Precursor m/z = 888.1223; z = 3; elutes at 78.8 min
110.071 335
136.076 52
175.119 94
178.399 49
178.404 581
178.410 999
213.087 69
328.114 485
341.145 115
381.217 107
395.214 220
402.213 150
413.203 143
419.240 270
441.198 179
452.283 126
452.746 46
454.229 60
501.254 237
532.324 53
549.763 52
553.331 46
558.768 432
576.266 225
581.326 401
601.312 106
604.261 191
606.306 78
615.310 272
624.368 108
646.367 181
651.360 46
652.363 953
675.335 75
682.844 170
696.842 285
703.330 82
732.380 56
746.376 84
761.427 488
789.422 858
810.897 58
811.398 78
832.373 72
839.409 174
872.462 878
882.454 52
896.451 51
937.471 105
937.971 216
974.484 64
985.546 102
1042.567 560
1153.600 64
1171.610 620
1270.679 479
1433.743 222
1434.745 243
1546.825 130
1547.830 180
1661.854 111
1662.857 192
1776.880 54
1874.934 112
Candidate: (tmtpro)-FEAHPN(deam)DLYVEGLPENIPFR
Confidence in the match: very strong
Elemental formula: C117[13C]7H181N27[15N]2O36 | Theoretical neutral mass: 2661.3400 Da | Mass error: +1.9 ppm | Bonds covered: 17 of 19 | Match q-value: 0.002 | Organism: Homo sapiens | Order taken from the database: P14-E15, P18-F19
Identified fragments: y1 = 175.12, y3 = 419.24, y4 = 532.32, y5 = 646.37, y7 = 872.46, y8 = 985.55, y9 = 1042.57, y10 = 1171.61, y11 = 1270.68, y12 = 1433.74, y13 = 1546.83, y14 = 1661.85, y15 = 1776.88, y16^2+ = 937.47, b1 = 452.28, b2 = 581.33, b3 = 652.36, b4 = 789.42, b4^2+ = 395.21, b6^2+ = 501.25, b7^2+ = 558.77, b8^2+ = 615.31, b9^2+ = 696.84, b10^2+ = 746.38, b11^2+ = 810.90, b12^2+ = 839.41, y3-NH3 = 402.21, y10-H2O = 1153.60, b7-H2O^2+ = 549.76, b8-H2O^2+ = 606.31, a2 = 553.33, a3 = 624.37, a4 = 761.43, internal PN(deam) = 213.09, internal PN(deam)D = 328.11, internal PEN = 341.15, internal PN(deam)DL = 441.20, internal LPEN = 454.23, internal PN(deam)DLY = 604.26, internal PN(deam)DLYV = 703.33, imm. H = 110.07, imm. Y = 136.08, b11^2+ iso1 = 811.40, y16^2+ iso1 = 937.97, y12 iso1 = 1434.75, y13 iso1 = 1547.83, y14 iso1 = 1662.86

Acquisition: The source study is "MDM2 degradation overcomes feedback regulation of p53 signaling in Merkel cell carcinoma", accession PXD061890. The biological material was derived from Homo sapiens. Proteins were cut into peptides with trypsin. Which instrument and fragmentation? Orbitrap Fusion Lumos and HCD.